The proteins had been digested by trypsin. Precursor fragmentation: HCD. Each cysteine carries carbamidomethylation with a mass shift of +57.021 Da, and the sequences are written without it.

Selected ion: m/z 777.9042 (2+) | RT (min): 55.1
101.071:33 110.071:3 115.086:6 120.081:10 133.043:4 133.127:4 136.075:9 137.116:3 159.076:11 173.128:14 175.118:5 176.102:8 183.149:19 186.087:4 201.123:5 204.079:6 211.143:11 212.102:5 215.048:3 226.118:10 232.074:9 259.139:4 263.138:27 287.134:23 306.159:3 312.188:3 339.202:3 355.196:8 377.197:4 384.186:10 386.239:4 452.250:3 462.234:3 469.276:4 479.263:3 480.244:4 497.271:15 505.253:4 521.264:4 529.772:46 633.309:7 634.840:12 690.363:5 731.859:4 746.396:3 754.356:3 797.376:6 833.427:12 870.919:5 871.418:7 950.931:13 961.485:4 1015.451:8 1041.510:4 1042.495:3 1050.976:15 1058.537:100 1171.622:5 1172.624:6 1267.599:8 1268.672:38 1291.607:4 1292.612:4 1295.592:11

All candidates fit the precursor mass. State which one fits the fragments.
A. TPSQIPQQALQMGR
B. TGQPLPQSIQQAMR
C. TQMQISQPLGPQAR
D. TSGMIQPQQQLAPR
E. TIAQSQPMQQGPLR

It's B: TGQPLPQSIQQAMR. Matching the b and y ions to the spectrum gives 1 for A, 17 for B, 1 for C, 1 for D and 2 for E.

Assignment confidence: confident
Interpreted peaks:
m/z 175.118: y1
m/z 306.159: y2
m/z 377.197: y3
m/z 505.253: y4
m/z 633.309: y5
m/z 746.396: y6
m/z 833.427: y7
m/z 961.485: y8
m/z 1058.537: y9
m/z 529.772: y9²⁺
m/z 1171.622: y10
m/z 1268.672: y11
m/z 634.840: y11²⁺
m/z 159.076: b2
m/z 287.134: b3
m/z 384.186: b4
m/z 497.271: b5
m/z 1041.510: y9-NH3
m/z 521.264: y9-NH3²⁺
m/z 690.363: y12-NH3²⁺
m/z 479.263: b5-H2O
m/z 480.244: b5-NH3
m/z 259.139: a3
m/z 469.276: a5
m/z 173.128: int SI-CO
m/z 183.149: int PL-CO
m/z 186.087: int GQ
m/z 201.123: int SI
m/z 211.143: int PL
m/z 226.118: int QP
m/z 339.202: int QPL
m/z 101.071: immonium Q
m/z 1172.624: y10 13C